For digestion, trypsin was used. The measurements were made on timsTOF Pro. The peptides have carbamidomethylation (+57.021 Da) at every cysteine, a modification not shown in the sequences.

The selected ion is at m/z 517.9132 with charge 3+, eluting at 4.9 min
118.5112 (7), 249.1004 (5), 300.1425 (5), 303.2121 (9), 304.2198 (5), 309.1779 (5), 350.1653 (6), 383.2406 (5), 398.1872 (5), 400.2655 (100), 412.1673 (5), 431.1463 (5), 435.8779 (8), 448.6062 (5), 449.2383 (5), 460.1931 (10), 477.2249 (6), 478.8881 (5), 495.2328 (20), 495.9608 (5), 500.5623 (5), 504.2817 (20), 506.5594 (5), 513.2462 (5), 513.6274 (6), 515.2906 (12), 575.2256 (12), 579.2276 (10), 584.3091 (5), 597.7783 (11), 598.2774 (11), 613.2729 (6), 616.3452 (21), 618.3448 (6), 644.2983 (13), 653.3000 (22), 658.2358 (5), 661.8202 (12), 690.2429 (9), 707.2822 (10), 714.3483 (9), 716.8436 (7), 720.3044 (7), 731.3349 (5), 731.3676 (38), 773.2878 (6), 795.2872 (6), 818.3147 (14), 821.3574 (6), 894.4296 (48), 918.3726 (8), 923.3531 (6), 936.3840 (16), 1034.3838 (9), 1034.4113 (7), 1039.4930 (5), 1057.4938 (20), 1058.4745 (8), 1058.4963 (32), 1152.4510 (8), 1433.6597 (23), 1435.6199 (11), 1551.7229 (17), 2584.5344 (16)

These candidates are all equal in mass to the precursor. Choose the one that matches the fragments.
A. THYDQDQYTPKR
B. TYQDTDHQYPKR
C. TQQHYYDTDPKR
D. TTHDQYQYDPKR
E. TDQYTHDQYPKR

C, namely TQQHYYDTDPKR.

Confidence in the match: 99%
Assignments:
303.2121,y2+
383.2406,y3-NH3+
400.2655,y3+
477.2249,b4-H2O+
495.2328,b4+
515.2906,y4+
597.7783,y9++
598.2774,y9++ isotope
616.3452,y5+
653.3000,y10-NH3++
661.8202,y10++
714.3483,y6-NH3+
716.8436,y11-H2O++
731.3676,y6+
821.3574,b6+
894.4296,y7+
918.3726,b7-H2O+
936.3840,b7+
1039.4930,y8-H2O+
1057.4938,y8+
1152.4510,b9+
1433.6597,y11-NH3+
1551.7229,precursor+